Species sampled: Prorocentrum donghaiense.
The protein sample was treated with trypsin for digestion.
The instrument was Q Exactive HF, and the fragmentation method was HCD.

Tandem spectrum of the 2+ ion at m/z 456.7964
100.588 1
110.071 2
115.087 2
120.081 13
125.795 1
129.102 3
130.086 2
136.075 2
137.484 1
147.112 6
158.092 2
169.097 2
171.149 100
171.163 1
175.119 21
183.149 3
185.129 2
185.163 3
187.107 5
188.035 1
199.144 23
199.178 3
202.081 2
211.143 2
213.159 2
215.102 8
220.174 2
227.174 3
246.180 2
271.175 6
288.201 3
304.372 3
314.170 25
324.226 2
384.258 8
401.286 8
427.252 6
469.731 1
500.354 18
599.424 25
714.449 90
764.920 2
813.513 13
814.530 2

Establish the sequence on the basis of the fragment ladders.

Converting the precursor at m/z 456.7964 (2+) to neutral mass gives 911.578 Da.

Beginning at water plus a proton (19.018), read the y ions from the C-terminus:
y1 175.119: +156.101 = R
y2 288.201: +113.082 = L/I
y3 401.286: +113.085 = L/I
y4 500.354: +99.068 = V
y5 599.424: +99.070 = V
y6 714.449: +115.025 = D
y7 813.513: +99.064 = V
Last y ion to whole peptide (MH+): 99.07 = V

b ions, from the N-terminus, starting at a proton (1.007):
b2 199.144: +198.137 = tentatively V + V
b3 314.170: +115.026 = D

The peptide VVDVVLLR is the match, with a theoretical mass of 911.580 Da. The ladders do not distinguish L from I.

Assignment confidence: high
Interpreted peaks:
* 175.119 = y1
* 288.201 = y2
* 401.286 = y3
* 500.354 = y4
* 599.424 = y5
* 714.449 = y6
* 813.513 = y7
* 199.144 = b2
* 314.170 = b3
* 158.092 = y1-NH3
* 271.175 = y2-NH3
* 384.258 = y3-NH3
* 171.149 = a2
* 185.163 = internal VL-CO
* 187.107 = internal VD-CO
* 199.178 = internal LL-CO
* 213.159 = internal VL
* 215.102 = internal VD
* 227.174 = internal LL
* 427.252 = internal DVVL